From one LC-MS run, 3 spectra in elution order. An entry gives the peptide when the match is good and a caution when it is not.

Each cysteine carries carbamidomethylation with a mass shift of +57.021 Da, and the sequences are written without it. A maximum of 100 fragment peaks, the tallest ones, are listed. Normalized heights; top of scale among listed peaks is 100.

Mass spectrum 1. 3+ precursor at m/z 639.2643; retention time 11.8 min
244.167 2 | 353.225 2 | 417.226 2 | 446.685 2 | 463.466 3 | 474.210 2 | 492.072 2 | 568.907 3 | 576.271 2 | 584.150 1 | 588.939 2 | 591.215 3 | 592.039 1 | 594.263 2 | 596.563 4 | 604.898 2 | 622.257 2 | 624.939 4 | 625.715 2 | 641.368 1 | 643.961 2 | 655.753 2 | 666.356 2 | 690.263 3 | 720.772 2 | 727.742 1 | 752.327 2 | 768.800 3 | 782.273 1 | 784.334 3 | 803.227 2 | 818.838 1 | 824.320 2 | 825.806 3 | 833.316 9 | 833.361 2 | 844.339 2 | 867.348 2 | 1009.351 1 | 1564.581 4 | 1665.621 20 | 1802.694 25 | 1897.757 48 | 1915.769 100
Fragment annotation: 622.257 [y5], 782.273 [y6 +C], 625.715 [y9²⁺ +PY[Phospho]Q], 1564.581 [y12 +GEK], 1665.621 [y13 +T], 833.316 [y13²⁺], 1802.694 [y14 +H], 666.356 [b6], 824.320 [y13-H2O²⁺], 1915.769 [p]
Top hit: IHTGEKPY[Phospho]QCEECGK
Estimated probability: 0.90
Elemental formula: C76H119N22O30PS2
Order not shown by the fragments: G4-K6, P7-Q9, E11-K15

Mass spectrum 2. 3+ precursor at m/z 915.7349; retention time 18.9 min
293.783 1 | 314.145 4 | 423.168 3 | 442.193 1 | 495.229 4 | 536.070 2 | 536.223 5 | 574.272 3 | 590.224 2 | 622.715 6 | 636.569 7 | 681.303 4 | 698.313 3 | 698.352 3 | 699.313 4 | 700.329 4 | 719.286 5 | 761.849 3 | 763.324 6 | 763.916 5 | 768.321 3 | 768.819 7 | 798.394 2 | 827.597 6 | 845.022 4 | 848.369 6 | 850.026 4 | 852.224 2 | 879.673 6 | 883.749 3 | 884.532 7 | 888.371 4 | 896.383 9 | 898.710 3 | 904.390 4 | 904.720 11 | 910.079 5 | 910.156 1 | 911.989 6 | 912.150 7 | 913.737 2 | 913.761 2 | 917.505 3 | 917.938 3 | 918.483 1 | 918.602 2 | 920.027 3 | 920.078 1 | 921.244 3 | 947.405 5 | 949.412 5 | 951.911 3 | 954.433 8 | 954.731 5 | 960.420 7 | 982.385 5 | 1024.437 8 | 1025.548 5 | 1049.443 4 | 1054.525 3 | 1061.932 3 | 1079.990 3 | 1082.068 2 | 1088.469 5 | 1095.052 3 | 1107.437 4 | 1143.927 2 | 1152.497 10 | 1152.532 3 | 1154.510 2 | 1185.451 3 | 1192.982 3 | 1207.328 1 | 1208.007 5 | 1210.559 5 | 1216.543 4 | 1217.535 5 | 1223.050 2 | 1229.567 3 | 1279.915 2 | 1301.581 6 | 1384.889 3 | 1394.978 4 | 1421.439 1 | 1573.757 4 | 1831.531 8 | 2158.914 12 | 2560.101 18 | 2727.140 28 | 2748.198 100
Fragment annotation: 1185.451 [y10], 768.321 [y14²⁺], 896.383 [y17²⁺ +QGA], 960.420 [y18²⁺ +Q], 1024.437 [y19²⁺ +Q], 1088.469 [y20²⁺ +Q], 1152.497 [y21²⁺ +Q], 1216.543 [y22²⁺ +Q], 2560.101 [y23 +Q], 314.145 [b3 +GQQ], 698.313 [b6 +QQQ], 954.433 [b8 +QQ], 1210.559 [b11 +QGA], 1049.443 [b18²⁺], 951.911 [y18-NH3²⁺], 2158.914 [y20-NH3], 1208.007 [y22-NH3²⁺], 681.303 [b6-NH3], 423.168 [YMAG internal]
Top hit: GQQQQQQQQGAVGHGY[Phospho]YMAGGTSQK
Estimated probability: 0.50
Other possibilities: GQQQQQQQQGAVGHGYY[Phospho]MAGGTSQK, probability 0.35
Localization is not certain.
Protein match: Angiomotin-like protein 1 (AMOTL1, Q8IY63)

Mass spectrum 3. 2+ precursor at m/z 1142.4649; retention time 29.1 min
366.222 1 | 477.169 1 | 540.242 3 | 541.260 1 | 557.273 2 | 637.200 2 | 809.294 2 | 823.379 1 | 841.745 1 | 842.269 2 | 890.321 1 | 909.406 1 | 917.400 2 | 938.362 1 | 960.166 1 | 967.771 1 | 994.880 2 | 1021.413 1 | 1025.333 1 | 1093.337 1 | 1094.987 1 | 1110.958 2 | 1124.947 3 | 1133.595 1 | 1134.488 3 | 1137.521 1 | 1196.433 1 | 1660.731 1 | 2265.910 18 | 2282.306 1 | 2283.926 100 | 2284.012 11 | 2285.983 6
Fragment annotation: 477.169 [y3 +S[Phospho]YK], 637.200 [y4 +C], 1025.333 [y8], 557.273 [b5], 1021.413 [y18-NH3²⁺], 540.242 [b5-NH3], 909.406 [b9-NH3], 2283.926 [p]
Top hit: QPAIM[Oxidation]PGQSYGLEDGSCS[Phospho]YK
Estimated probability: 0.30
Other possibilities: QPAIM[Oxidation]PGQSYGLEDGSCSY[Phospho]K, probability 0.25
Localization is not certain.

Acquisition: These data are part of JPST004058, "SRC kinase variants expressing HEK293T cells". This sample is of Homo sapiens origin. Recorded for this sample: strain: HEK293T; material: cell lysate; extract: TiO2 phosphopeptide enrichment. Protein cleavage by trypsin.